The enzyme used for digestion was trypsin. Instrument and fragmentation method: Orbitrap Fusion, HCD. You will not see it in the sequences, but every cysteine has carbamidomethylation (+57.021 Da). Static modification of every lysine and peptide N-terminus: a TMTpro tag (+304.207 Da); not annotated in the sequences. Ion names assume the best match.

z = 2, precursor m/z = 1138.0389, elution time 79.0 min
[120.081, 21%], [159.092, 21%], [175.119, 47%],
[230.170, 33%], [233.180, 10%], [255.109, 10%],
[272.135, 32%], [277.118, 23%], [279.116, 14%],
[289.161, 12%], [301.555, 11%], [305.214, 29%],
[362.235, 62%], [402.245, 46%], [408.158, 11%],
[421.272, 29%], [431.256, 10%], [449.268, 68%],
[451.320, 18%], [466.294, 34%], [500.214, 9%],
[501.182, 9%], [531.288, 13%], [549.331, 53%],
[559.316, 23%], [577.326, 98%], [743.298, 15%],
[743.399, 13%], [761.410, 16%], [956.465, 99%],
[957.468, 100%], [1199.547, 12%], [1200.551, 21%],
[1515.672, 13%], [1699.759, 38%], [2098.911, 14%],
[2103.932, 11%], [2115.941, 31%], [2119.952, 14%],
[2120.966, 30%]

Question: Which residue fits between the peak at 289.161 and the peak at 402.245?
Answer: That is a gap of 113.084, so it matches leucine or isoleucine (L/I) (residue mass 113.084).

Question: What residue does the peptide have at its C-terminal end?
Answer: Arginine, i.e. R.

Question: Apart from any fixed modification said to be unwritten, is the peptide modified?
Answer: No, none to report.

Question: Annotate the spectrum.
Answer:
120.081	immonium F
159.092	immonium W
175.119	y1
272.135	y2-NH3
277.118	internal FE
279.116	internal FM
289.161	y2
305.214	intact tag
362.235	b1
402.245	y3
408.158	internal MFE
421.272	a2
431.256	b2-H2O
449.268	b2
500.214	internal PSWE
531.288	y4
549.331	a3
559.316	b3-H2O
577.326	b3
743.298	internal PSWEQD
743.399	b5-H2O
761.410	b5
956.465	y7
957.468	y7 13C
1199.547	y9

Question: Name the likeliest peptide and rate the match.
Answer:
#1 GSQPSWEQDFMFEINR 0.99

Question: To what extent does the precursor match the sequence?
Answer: We calculate m/z 1138.0423, so the error is -3.0 ppm.

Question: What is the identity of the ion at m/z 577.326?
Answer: For m/z 577.326, the assignment is b3: the first 3 residues (GSQ), charge 1+.